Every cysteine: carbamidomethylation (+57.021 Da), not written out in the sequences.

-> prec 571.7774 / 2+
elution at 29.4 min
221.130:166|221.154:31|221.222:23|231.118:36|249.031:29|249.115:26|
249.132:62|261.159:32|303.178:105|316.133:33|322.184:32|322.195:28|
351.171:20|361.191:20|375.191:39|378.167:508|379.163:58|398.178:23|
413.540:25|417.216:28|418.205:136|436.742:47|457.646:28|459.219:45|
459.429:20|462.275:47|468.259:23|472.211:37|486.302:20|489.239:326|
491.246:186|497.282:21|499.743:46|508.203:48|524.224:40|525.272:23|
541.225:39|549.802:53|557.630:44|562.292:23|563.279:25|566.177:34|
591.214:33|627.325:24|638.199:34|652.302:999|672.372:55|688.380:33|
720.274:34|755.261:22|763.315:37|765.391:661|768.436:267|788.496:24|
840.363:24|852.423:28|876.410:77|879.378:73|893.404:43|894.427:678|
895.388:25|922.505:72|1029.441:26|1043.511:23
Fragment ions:
mz,ion
303.178,y3
418.205,y4
489.239,y5
652.302,y6
765.391,y7
894.427,y8
378.167,b3
491.246,b4
840.363,b7
472.211,y5-NH3
876.410,y8-H2O
893.404,b8-H2O
221.130,a2
Candidates, best first: {"TFELYADAGR": "99%"}
Monoisotopic mass: 1141.5404 Da; Bond coverage: 6 of 9; Taxon: Caulobacter vibrioides; Neutral mass: 1141.540 Da; Order not shown by the fragments: T1-F2, A8-R10

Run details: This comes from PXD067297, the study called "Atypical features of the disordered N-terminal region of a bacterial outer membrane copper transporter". Material from Caulobacter vibrioides NA1000 was analysed. Experimental condition: strain: NA1000; medium: PYE. Peptides were produced with trypsin as the protease. The instrument in this experiment was timsTOF Pro.